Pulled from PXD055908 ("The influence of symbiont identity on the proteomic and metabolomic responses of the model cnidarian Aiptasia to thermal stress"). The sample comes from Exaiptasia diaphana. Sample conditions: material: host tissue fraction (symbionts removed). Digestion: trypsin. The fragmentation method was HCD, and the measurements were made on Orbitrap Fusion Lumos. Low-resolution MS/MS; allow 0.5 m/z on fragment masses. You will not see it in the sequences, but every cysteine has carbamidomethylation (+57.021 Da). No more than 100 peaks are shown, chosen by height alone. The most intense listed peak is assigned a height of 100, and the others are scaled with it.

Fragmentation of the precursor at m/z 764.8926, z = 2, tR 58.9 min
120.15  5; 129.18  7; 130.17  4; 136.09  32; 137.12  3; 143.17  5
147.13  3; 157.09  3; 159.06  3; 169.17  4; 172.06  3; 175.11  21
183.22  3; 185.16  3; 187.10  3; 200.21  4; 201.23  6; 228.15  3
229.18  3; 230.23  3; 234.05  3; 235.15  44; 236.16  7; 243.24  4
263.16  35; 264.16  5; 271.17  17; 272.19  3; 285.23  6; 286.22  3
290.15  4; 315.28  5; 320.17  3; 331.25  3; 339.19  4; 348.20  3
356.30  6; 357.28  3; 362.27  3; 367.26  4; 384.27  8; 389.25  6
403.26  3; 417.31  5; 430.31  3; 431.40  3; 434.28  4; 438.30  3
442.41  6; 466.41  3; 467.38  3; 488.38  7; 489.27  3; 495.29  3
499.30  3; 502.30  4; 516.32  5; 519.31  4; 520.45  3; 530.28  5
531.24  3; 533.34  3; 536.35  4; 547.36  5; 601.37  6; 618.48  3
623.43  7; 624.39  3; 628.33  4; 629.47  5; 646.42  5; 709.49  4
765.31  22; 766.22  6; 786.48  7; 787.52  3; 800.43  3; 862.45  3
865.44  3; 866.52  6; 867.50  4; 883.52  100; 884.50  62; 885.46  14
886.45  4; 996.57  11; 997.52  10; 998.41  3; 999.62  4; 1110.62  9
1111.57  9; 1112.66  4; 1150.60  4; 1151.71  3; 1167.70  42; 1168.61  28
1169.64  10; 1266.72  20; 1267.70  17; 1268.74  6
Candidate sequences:
  VYVGNLPYSFVDR [0.99]
Chemical formula: C72H105N17O20; Monoisotopic mass: 1527.7722 Da; Precursor error: -1.0 ppm; Explained intensity: 60%; Bonds covered: 11 of 12; Source protein: RRM domain-containing protein (A0A913XN93); Position in protein: 8-20; Taxon: Exaiptasia diaphana; Neutral mass: 1527.771 Da; Stretches of unproven order: V1-Y2
Fragment annotation:
- imm. F, 120.15
- imm. Y, 136.09
- y(1), 175.11
- a(2), 235.15
- b(2), 263.16
- y(2), 290.15
- b(3), 362.27
- y(3), 389.25
- b(5)-17, 516.32
- y(4)-17, 519.31
- b(5), 533.34
- y(4), 536.35
- y(5), 623.43
- y(5) isotope, 624.39
- b(6)-18, 628.33
- b(6)-17, 629.47
- b(6), 646.42
- y(6), 786.48
- y(6) isotope, 787.52
- y(7)-18, 865.44
- y(7), 883.52
- y(7) isotope, 884.50
- y(8), 996.57
- y(9), 1110.62
- y(10)-17, 1150.60
- y(10)-17 isotope, 1151.71
- y(10), 1167.70
- y(10) isotope, 1168.61
- y(11), 1266.72
- y(11) isotope, 1267.70